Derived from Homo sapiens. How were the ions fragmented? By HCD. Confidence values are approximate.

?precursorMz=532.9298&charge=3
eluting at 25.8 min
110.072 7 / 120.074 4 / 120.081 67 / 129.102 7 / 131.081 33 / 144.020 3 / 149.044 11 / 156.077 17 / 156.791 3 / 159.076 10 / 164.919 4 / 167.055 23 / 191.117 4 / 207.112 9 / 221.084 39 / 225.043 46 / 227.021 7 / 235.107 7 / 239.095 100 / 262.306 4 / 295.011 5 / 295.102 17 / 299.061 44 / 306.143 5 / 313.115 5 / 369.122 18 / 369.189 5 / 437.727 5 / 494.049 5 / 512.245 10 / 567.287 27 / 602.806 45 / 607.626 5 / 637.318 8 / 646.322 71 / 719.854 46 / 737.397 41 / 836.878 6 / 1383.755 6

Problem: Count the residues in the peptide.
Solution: A total of 16 residues.

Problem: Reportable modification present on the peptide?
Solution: No, none to report.

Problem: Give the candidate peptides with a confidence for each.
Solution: SAFSAATSHPKPTTGH (0.99)

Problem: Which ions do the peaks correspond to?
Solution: 156.077 is y(1) +H; 512.245 is y(5); 737.397 is y(7) +PK; 437.727 is y(8)^2 +H; 567.287 is y(11)^2 +ATS; 602.806 is y(12)^2 +A; 646.322 is y(13)^2 +S; 719.854 is y(14)^2 +F; 159.076 is b(2) +SA; 306.143 is b(3) +F; 637.318 is y(13)-18^2; 131.081 is a(2); 207.112 is int(FS-28); 235.107 is int(FS); 110.072 is imm H; 120.081 is imm F

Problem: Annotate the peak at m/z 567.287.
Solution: Assignment for m/z 567.287: y(11)^2, i.e. the last 11 residues (ATSHPKPTTGH), charge 2+.